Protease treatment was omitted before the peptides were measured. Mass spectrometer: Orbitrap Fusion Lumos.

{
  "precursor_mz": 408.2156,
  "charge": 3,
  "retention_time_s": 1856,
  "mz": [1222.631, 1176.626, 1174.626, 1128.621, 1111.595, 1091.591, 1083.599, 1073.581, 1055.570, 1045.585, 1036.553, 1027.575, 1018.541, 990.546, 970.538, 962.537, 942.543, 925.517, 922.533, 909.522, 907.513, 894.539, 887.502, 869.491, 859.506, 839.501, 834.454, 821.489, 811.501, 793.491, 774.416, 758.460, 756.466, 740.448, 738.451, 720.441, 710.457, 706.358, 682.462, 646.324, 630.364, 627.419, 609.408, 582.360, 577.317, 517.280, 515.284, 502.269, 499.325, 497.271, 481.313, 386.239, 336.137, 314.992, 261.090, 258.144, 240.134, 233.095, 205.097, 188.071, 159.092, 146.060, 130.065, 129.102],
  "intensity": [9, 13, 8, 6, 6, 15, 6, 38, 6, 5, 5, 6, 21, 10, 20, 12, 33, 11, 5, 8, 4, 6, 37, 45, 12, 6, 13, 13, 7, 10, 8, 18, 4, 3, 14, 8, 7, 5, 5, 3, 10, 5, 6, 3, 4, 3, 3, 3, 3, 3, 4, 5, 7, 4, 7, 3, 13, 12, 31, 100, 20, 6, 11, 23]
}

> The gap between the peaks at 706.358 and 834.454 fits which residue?
The residue mass of lysine (K) is 128.095, which matches the gap of 128.096.

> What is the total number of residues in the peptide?
9 residues.

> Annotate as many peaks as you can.
205.097 (y1 +W) | 336.137 (y2 +M) | 577.317 (y4 +KL) | 706.358 (y5 +E) | 834.454 (y6 +K) | 1091.591 (y8 +EK) | 261.090 (b2 +ME) | 517.280 (b4 +KK) | 646.324 (b5 +E) | 774.416 (b6 +K) | 887.502 (b7 +L) | 1018.541 (b8 +M) | 1073.581 (y8-H2O) | 869.491 (b7-H2O) | 233.095 (a2) | 859.506 (a7) | 990.546 (a8) | 1222.631 (precursor) | 386.239 (EKK internal) | 499.325 (KEKL internal) | 502.269 (EKLM internal) | 515.284 (EKKE internal) | 159.092 (imm(W))

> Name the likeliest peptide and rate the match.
{"MEKKEKLMW": "very high"}

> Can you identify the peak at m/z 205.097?
m/z 205.097 corresponds to y1, i.e. the last residue (W), charge 1+.